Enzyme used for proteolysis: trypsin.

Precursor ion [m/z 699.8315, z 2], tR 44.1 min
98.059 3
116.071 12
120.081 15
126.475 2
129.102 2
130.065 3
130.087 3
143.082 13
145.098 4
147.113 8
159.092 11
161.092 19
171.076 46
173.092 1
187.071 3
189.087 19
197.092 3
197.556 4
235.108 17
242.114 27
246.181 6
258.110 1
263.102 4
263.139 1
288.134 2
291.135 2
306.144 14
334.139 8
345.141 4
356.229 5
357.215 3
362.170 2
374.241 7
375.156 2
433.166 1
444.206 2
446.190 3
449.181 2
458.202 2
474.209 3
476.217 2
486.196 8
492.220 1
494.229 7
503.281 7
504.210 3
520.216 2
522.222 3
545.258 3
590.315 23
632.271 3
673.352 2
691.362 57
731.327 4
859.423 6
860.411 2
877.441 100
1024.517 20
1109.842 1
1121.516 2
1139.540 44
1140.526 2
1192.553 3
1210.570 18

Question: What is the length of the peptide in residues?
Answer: 12 residues in total.

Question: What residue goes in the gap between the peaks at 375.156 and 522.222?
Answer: That is a gap of 147.066, so it matches phenylalanine (F) (residue mass 147.068).

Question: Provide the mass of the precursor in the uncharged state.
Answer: From (m/z − 1.00728) × 2 we get 1397.648 Da.

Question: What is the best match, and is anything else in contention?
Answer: {"STAN[Deamidated]FWTSEQVK": 0.99}

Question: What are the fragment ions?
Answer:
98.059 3 unassigned
116.071 12 unassigned
120.081 15 imm(F)
126.475 2 unassigned
129.102 2 y1-H2O
130.065 3 unassigned
130.087 3 y1-NH3
143.082 13 unassigned
145.098 4 internal TA-CO
147.113 8 y1
159.092 11 imm(W)
161.092 19 a2
171.076 46 b2-H2O
173.092 1 internal TA
187.071 3 internal AN[Deamidated]
189.087 19 b2
197.092 3 unassigned
197.556 4 unassigned
235.108 17 internal N[Deamidated]F-CO
242.114 27 b3-H2O
246.181 6 y2
258.110 1 internal EQ
263.102 4 internal N[Deamidated]F
263.139 1 unassigned
288.134 2 internal WT
291.135 2 unassigned
306.144 14 unassigned
334.139 8 internal AN[Deamidated]F
345.141 4 internal SEQ
356.229 5 y3-H2O
357.215 3 y3-NH3
362.170 2 unassigned
374.241 7 y3
375.156 2 b4
433.166 1 unassigned
444.206 2 internal SEQV
446.190 3 internal TSEQ
449.181 2 internal N[Deamidated]FW
458.202 2 unassigned
474.209 3 unassigned
476.217 2 unassigned
486.196 8 unassigned
492.220 1 unassigned
494.229 7 a5
503.281 7 y4
504.210 3 b5-H2O
520.216 2 internal AN[Deamidated]FW
522.222 3 b5
545.258 3 unassigned
590.315 23 y5
632.271 3 unassigned
673.352 2 y6-H2O
691.362 57 y6
731.327 4 unassigned
859.423 6 y7-H2O
860.411 2 y7-NH3
877.441 100 y7
1024.517 20 y8
1109.842 1 unassigned
1121.516 2 y9-H2O
1139.540 44 y9
1140.526 2 unassigned
1192.553 3 y10-H2O
1210.570 18 y10

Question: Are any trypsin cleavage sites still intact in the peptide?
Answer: No missed cleavages.

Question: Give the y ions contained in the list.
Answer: y1, y2, y3, y4, y5, y6, y7, y8, y9 and y10.

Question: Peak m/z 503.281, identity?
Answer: m/z 503.281 is identified as y4, representing the last 4 residues (EQVK), charge 1+.

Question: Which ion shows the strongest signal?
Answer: At m/z 877.441 the ion is y7, which denotes the last 7 residues (WTSEQVK), charge 1+.